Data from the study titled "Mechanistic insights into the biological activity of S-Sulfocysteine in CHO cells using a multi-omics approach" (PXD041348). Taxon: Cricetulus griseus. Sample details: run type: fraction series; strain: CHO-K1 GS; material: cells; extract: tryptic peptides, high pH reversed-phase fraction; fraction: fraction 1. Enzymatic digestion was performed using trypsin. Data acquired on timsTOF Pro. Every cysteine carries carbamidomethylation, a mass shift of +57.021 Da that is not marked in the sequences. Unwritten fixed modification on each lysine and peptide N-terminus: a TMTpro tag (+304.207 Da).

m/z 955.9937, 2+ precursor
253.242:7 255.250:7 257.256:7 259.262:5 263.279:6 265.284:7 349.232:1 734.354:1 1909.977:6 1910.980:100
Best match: SDDVIELTPSNFNR
Estimated probability: 0.60
Observed mass: 1909.973 Da
Fragment ions:
253.242 7 ?
255.250 7 ?
257.256 7 ?
259.262 5 ?
263.279 6 ?
265.284 7 ?
349.232 1 ?
734.354 1 y(6)
1909.977 6 ?
1910.980 100 precursor